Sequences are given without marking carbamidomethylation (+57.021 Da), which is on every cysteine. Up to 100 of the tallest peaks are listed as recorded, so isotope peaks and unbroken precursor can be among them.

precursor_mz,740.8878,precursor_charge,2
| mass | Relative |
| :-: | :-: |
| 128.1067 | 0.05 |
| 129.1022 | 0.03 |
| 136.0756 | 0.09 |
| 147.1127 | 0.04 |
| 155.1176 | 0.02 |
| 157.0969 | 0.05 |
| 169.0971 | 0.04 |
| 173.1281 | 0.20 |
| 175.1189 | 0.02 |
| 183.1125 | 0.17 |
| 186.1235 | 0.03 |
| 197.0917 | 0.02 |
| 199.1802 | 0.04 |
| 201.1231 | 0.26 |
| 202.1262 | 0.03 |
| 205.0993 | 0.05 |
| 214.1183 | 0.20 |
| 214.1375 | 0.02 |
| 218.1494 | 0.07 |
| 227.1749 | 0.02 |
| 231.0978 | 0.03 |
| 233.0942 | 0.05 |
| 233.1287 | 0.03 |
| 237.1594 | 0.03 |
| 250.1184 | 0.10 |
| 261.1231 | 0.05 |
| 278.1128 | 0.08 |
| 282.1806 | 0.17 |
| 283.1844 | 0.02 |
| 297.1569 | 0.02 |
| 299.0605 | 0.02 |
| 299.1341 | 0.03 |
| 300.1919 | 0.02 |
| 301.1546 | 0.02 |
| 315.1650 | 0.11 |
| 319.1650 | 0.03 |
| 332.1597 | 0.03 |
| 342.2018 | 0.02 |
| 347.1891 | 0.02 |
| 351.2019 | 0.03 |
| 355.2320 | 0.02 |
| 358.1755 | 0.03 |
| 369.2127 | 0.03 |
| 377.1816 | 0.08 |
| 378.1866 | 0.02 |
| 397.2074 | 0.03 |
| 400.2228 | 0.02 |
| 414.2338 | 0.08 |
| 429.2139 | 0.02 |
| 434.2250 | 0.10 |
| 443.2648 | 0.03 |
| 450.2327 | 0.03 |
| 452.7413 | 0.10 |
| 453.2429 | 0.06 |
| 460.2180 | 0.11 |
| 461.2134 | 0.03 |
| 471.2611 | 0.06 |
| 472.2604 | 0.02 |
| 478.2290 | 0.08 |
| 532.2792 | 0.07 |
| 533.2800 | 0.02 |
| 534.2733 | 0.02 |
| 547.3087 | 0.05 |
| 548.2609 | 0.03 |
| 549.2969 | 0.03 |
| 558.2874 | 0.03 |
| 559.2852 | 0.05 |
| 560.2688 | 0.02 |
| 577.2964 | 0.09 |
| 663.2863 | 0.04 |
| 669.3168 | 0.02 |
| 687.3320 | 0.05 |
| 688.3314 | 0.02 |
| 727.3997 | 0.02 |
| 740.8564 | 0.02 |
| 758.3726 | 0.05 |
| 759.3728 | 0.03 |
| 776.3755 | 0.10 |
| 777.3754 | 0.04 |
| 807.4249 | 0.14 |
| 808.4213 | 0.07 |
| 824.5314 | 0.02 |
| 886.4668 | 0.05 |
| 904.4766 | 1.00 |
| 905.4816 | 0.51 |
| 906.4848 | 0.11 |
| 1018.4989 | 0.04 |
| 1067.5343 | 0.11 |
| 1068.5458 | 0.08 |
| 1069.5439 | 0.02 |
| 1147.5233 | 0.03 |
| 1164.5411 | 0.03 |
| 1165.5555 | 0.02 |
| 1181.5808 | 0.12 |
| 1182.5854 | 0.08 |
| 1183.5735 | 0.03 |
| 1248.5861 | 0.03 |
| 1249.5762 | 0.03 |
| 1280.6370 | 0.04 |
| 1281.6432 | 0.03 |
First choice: VTVNYPPYISEAK - 99%
PTMs: none
Calculated mass: 1479.7609 Da
Cleavages seen: 10 of 12
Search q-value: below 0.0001
From protein: Neurotrimin (Ntm, Q99PJ0)
Residues: 217-229
Observed mass: 1479.761 Da
Order not fixed by the main ion series: V1-T2, P7-Y8
Assigned peaks: {"129.1022": "y1-H2O+", "136.0756": "immonium Y", "147.1127": "y1+", "173.1281": "a2+", "183.1125": "b2-H2O+", "186.1235": "VN-CO internal", "201.1231": "b2+", "202.1262": "b2+ M+1", "214.1183": "VN internal", "218.1494": "y2+", "233.1287": "YP-CO internal", "250.1184": "NY-CO internal", "261.1231": "YP internal", "278.1128": "NY internal", "282.1806": "b3-H2O+", "283.1844": "b3-H2O+ M+1", "297.1569": "TVN-H2O internal", "300.1919": "b3+", "315.1650": "TVN internal", "347.1891": "y3+", "358.1755": "YPP internal", "377.1816": "VNY internal", "378.1866": "VNY internal M+1", "397.2074": "b4-NH3+", "414.2338": "b4+", "434.2250": "y4+", "452.7413": "y8++", "453.2429": "y8++ M+1", "471.2611": "PPYI internal", "472.2604": "PPYI internal M+1", "478.2290": "TVNY internal", "534.2733": "y9++", "547.3087": "y5+", "558.2874": "PPYIS internal", "559.2852": "b5-H2O+", "560.2688": "b5-NH3+", "577.2964": "b5+", "687.3320": "PPYISE internal", "688.3314": "PPYISE internal M+1", "807.4249": "y7+", "808.4213": "y7+ M+1", "886.4668": "y8-H2O+", "904.4766": "y8+", "905.4816": "y8+ M+1", "906.4848": "y8+ M+2", "1067.5343": "y9+", "1068.5458": "y9+ M+1", "1069.5439": "y9+ M+2", "1181.5808": "y10+", "1182.5854": "y10+ M+1"}

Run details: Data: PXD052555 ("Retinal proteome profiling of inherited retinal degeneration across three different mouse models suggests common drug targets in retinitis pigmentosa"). Origin (species): Mus musculus. Sample conditions: material: retina; genotype: wild type; health: healthy; time: postnatal day 38; setting: dark rearing to postnatal day 28, then cyclic light rearing for 9 days; sex: female. The enzyme used for digestion was trypsin. The peptide ions were fragmented by HCD; the mass spectrometer was Q Exactive.